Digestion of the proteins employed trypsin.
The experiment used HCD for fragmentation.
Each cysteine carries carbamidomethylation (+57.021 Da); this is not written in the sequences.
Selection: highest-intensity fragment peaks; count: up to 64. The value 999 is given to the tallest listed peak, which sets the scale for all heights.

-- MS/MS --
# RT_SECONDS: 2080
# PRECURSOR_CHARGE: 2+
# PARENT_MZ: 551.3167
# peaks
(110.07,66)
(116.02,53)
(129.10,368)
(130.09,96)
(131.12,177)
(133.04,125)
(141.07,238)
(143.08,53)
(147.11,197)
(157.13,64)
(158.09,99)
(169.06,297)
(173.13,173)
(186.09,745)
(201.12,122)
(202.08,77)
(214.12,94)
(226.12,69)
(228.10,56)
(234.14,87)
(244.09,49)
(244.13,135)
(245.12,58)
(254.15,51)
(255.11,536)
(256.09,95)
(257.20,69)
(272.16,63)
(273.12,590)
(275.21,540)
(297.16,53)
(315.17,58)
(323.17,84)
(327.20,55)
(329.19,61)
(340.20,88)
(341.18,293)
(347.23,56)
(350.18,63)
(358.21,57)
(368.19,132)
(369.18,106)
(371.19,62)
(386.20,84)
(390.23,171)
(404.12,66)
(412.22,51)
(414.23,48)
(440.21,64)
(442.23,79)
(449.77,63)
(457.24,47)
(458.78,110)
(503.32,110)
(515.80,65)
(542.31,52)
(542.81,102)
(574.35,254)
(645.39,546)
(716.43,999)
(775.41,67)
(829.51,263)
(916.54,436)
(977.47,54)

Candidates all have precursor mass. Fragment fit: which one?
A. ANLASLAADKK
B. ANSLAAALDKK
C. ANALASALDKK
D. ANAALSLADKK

Option B. b and y ions matched to peaks: 9 for A, 15 for B, 9 for C and 8 for D.

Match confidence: 99%
Fragment assignments:
129.10 → y(1)-H2O
130.09 → y(1)-NH3
143.08 → internal AA
147.11 → y(1)
158.09 → a(2)
169.06 → b(2)-NH3
173.13 → internal SL-CO
186.09 → b(2)
201.12 → internal SL
202.08 → internal NS
214.12 → internal AAA
244.13 → internal DK
245.12 → a(3)
254.15 → internal SLA-H2O
255.11 → b(3)-H2O
256.09 → b(3)-NH3
257.20 → y(2)-H2O
272.16 → internal SLA
273.12 → b(3)
275.21 → y(2)
297.16 → internal NSL-H2O
315.17 → internal NSL
327.20 → internal LAAA
358.21 → a(4)
368.19 → b(4)-H2O
369.18 → b(4)-NH3
371.19 → internal AALD
386.20 → b(4)
390.23 → y(3)
440.21 → b(5)-NH3
449.77 → y(9)-H2O²⁺
457.24 → b(5)
458.78 → y(9)²⁺
503.32 → y(4)
515.80 → y(10)²⁺
542.31 → precursor-H2O²⁺
542.81 → precursor-NH3²⁺
574.35 → y(5)
645.39 → y(6)
716.43 → y(7)
829.51 → y(8)
916.54 → y(9)